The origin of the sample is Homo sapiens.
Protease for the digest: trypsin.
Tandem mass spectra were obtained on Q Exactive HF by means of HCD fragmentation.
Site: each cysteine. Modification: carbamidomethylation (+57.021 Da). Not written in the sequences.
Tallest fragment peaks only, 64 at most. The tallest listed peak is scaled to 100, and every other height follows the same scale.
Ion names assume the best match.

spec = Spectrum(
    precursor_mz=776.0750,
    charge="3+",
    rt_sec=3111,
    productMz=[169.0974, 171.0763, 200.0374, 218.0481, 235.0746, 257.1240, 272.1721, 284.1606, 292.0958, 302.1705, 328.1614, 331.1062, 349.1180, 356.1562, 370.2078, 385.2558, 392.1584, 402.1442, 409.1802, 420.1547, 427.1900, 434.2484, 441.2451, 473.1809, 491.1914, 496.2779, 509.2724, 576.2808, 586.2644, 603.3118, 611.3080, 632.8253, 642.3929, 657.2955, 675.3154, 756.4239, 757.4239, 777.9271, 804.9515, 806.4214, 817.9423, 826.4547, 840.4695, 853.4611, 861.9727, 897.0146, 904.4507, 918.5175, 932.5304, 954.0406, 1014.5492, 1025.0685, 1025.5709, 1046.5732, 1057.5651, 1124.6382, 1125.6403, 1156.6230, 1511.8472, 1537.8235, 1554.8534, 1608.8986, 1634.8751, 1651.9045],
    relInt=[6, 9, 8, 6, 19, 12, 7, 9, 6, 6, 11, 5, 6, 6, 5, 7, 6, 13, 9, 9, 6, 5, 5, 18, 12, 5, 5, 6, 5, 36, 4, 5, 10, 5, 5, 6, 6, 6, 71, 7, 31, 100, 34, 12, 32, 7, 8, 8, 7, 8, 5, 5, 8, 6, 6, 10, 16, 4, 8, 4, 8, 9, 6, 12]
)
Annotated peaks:
y2 272.1721
y3 385.2558
y5 642.3929
y6 757.4239
y8 1057.5651
y9 1156.6230
y13 1554.8534
y13++ 777.9271
y14 1651.9045
y14++ 826.4547
y15++ 861.9727
y16++ 918.5175
y17++ 954.0406
y20++ 1046.5732
b2 235.0746
b3 292.0958
b4 349.1180
b5 420.1547
b6 491.1914
b8 675.3154
y6-H2O++ 370.2078
y13-NH3 1537.8235
y14-NH3 1634.8751
y14-NH3++ 817.9423
y15-NH3++ 853.4611
b2-CH4SO 171.0763
b4-H2O 331.1062
b5-CH4SO 356.1562
b5-H2O 402.1442
b6-H2O 473.1809
b7-H2O 586.2644
a5 392.1584
internal-AP 169.0974
internal-GGAA 257.1240
internal-TSL-H2O 284.1606
internal-TSL 302.1705
internal-PPTSL 496.2779
Best hit: SM(ox)GGAAIAPPTSLVEK(carb)DKELPR
Match confidence: 0.85
PTMs: oxidation on M2 and carbamylation on K16
Chemical formula: C99H168N28O34S
Theoretical neutral mass: 2325.1998 Da
Bond coverage: 14 of 21
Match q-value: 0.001
Source protein: Splicing factor 45 (RBM17, Q96I25)
Position in protein: 169-190
Stretches of unproven order: S1-M2, P10-L13, E15-K16, K18-E19, P21-R22